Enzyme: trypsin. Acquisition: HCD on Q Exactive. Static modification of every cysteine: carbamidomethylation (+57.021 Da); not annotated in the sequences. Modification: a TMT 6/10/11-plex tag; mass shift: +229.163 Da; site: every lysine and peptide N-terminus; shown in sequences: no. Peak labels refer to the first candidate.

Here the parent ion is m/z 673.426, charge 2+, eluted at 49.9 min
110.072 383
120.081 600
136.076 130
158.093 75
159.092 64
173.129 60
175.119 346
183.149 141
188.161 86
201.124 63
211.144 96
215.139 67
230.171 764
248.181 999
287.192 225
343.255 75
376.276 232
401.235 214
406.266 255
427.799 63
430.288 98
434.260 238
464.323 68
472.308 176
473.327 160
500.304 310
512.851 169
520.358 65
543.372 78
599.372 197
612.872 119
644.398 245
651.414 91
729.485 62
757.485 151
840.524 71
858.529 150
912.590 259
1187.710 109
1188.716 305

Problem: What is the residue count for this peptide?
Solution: The peptide is 10 residues long.

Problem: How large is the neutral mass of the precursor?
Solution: The m/z less the proton mass (1.00728), all multiplied by 2, is 1344.837 Da.

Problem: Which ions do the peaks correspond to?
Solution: 175.119 -> y1+, 912.590 -> y8+, 287.192 -> b1+, 434.260 -> b2+, 644.398 -> b4+, 757.485 -> b5+, 858.529 -> b6+, 158.093 -> y1-NH3+, 840.524 -> b6-H2O+, 406.266 -> a2+, 729.485 -> a5+, 120.081 -> Imm-F, 230.171 -> tag ion

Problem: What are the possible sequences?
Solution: GFPLITITVR
P(correct): 99%

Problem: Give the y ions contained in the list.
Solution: y1 and y8.